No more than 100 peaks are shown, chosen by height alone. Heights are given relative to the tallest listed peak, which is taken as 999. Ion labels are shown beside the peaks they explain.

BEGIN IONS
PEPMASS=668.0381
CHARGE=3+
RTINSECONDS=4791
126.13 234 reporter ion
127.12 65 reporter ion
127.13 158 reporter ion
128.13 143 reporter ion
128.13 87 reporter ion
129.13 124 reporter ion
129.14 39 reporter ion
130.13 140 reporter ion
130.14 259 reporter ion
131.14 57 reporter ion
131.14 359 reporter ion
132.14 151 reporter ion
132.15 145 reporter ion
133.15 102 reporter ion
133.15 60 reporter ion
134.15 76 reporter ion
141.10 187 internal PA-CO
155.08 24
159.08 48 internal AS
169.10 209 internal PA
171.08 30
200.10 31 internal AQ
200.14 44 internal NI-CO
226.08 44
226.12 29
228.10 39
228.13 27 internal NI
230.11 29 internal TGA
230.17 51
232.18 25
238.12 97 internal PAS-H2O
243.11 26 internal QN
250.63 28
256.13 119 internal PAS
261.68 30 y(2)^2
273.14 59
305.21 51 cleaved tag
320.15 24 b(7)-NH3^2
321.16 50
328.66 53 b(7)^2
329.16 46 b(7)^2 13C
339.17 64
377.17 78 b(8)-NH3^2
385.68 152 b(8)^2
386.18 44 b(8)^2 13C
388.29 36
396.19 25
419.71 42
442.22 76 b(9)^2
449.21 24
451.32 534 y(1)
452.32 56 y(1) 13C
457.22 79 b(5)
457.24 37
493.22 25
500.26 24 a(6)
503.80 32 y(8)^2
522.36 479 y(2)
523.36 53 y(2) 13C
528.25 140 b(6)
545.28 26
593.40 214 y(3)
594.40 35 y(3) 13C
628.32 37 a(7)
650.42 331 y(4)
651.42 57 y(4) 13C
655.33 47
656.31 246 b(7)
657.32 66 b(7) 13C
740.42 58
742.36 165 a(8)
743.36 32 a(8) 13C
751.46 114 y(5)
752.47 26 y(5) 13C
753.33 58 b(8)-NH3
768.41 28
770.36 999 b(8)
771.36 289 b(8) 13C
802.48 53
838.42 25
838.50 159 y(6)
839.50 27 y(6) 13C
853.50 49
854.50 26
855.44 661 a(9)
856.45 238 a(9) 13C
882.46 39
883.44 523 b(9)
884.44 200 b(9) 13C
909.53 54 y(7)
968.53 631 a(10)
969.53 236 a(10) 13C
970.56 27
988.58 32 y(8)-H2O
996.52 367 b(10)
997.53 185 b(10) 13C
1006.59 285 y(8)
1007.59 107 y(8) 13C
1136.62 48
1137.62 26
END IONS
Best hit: DGRGAAQNIIPASTGAAK(tmtpro)
P(correct): 0.99
Modifications: a TMTpro tag on K18
Elemental formula: C78[13C]7H145N25[15N]2O28
Theoretical neutral mass: 2001.0928 Da
Error: -0.2 ppm
Bonds covered: 13 of 17
Observed mass: 2001.092 Da
Stretches of unproven order: D1-A5

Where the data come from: Sampled organism(s): Mus musculus. Sample details: strain: Ts65Dn x B6C3F1 offspring; material: cerebral cortex synaptic fraction; extract: Triton-insoluble synaptic fraction. The protein sample was treated with trypsin for digestion. The peptides were measured on Orbitrap Fusion.